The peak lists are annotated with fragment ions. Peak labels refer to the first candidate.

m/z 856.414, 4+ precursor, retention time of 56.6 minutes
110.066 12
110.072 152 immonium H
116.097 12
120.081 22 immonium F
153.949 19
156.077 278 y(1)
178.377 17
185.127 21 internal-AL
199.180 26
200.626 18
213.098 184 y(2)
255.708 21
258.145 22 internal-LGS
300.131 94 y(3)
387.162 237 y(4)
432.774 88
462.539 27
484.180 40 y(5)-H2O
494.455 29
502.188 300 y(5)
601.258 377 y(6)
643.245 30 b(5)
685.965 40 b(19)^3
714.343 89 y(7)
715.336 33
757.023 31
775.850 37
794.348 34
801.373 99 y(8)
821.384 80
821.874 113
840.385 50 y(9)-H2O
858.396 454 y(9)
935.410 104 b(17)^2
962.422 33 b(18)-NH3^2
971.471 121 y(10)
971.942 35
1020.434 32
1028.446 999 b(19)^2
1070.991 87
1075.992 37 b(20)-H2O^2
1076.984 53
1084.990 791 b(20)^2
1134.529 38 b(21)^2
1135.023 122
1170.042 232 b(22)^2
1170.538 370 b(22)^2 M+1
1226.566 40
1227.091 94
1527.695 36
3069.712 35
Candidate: DQDFHSGTFGGILHEPMADLVALLGSLVDSSGH (confidence 99%)
Elemental formula: C150H228N40O50S; Monoisotopic mass: 3421.6249 Da; Matched intensity: 82%; Backbone bonds with an ion: 16 of 32; From protein: Beta-Ala-His dipeptidase (CNDP1, Q96KN2); Measured neutral mass: 3421.627 Da

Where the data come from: In terms of species, the sample is from Homo sapiens. These are HCD spectra.